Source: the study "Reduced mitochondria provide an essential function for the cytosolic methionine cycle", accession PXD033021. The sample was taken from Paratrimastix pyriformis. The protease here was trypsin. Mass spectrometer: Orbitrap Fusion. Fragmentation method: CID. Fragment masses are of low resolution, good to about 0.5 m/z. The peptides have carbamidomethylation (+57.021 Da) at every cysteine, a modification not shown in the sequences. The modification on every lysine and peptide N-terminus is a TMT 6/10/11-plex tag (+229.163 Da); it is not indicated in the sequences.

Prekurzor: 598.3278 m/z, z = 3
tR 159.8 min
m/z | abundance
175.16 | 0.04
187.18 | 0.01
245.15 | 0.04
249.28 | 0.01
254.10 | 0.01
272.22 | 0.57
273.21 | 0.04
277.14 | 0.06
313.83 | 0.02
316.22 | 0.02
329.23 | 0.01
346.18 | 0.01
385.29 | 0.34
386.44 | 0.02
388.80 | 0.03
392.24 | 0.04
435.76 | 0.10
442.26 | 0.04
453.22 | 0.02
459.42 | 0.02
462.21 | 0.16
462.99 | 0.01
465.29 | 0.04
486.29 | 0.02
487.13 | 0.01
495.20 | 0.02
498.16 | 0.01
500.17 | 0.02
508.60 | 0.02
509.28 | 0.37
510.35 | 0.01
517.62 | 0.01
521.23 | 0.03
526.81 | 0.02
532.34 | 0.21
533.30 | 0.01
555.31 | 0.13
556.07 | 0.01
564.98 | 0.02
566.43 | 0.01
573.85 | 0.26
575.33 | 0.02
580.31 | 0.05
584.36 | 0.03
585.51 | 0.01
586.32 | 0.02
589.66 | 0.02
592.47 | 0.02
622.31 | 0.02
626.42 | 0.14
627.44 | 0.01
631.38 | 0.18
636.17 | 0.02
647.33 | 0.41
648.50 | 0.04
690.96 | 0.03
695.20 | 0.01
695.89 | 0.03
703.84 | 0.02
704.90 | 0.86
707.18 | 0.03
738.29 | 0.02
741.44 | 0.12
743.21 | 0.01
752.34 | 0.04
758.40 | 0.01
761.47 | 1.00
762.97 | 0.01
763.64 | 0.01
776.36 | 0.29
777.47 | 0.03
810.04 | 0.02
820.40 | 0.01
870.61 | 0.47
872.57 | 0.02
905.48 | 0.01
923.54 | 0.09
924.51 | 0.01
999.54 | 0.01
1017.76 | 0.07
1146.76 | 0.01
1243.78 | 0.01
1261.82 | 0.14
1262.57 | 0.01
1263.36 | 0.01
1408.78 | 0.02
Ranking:
1. VLIADEFEDFLPR	almost certain, 99%
Chemical formula: C81[13C]4H130N17[15N]O24
Monoisotopic mass: 1791.9610 Da
Precursor error: +0.3 ppm
Matched intensity: 87%
Cleavages seen: 11 of 12
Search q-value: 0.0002
Taxon: Paratrimastix pyriformis
Observed mass: 1791.962 Da
Order not shown by the fragments: V1-L2
Explained peaks:
ion	m/z
y1	175.16
y2	272.22
y3	385.29
y3 iso1	386.44
y6++	388.80
b6++	435.76
b2	442.26
y7++	462.21
b7++	509.28
y8++	526.81
y4	532.34
y4 iso1	533.30
b3	555.31
b8-H2O++	564.98
b8++	573.85
y9-H2O++	575.33
y9++	584.36
b9-H2O++	622.31
b4	626.42
b4 iso1	627.44
b9++	631.38
y5	647.33
y5 iso1	648.50
b10-H2O++	695.89
b10++	704.90
b5	741.44
b11-H2O++	752.34
b11++	761.47
y6	776.36
y6 iso1	777.47
b12++	810.04
b6	870.61
y7	923.54
y7 iso1	924.51
b7	1017.76
b9	1261.82